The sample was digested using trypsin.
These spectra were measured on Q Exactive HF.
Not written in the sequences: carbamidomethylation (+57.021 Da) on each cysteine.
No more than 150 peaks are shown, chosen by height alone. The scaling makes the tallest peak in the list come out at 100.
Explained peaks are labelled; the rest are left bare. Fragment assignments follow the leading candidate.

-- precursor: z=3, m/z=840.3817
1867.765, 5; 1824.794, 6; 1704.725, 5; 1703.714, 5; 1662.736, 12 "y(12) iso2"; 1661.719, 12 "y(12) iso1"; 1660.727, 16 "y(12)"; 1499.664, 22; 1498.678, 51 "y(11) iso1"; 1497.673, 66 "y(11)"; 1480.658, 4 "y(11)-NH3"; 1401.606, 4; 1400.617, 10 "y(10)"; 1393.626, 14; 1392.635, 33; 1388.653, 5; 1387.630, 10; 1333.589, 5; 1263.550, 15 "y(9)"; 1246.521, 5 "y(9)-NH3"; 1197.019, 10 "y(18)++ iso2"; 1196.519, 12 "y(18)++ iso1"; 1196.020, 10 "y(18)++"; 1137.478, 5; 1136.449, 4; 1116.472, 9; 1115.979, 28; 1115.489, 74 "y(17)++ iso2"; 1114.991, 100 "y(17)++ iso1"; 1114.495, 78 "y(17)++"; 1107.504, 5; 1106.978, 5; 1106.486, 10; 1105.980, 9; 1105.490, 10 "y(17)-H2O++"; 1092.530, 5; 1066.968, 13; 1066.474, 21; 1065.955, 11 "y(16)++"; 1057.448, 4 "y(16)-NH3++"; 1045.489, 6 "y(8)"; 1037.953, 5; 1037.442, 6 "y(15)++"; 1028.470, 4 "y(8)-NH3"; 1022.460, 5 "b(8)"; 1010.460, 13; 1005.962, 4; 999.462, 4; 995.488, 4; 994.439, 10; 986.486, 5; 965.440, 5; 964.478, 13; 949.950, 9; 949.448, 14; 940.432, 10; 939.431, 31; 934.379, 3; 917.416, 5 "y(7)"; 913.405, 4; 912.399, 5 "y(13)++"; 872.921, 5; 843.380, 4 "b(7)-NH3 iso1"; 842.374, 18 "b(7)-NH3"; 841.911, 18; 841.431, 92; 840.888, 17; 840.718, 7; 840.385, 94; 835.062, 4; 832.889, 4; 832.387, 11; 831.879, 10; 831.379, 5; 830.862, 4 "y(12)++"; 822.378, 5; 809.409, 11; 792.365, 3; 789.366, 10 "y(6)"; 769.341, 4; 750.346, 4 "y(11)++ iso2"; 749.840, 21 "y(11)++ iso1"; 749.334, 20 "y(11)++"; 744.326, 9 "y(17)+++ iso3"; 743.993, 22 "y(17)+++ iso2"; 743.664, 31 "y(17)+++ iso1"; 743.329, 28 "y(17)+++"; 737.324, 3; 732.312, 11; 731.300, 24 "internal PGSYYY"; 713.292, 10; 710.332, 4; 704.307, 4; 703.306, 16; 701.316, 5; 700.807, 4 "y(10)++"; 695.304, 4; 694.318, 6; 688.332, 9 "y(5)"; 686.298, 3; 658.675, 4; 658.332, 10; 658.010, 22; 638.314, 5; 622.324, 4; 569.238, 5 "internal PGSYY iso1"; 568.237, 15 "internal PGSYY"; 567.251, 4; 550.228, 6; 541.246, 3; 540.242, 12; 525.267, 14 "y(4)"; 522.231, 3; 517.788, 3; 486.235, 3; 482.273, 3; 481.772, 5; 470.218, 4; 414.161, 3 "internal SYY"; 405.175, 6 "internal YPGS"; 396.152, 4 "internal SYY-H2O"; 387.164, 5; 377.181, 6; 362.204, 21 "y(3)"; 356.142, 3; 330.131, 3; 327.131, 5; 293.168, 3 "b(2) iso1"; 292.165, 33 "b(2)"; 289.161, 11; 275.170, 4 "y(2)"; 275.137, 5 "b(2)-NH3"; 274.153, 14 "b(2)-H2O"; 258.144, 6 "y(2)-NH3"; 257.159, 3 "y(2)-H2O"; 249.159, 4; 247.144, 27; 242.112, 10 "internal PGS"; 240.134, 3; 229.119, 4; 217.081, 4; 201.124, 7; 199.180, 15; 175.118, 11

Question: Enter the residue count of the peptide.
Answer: It contains 19 residues.

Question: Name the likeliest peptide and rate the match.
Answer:
#1 KYPGSYYYPHW(diox)QQTYYSQK (confidence 90%)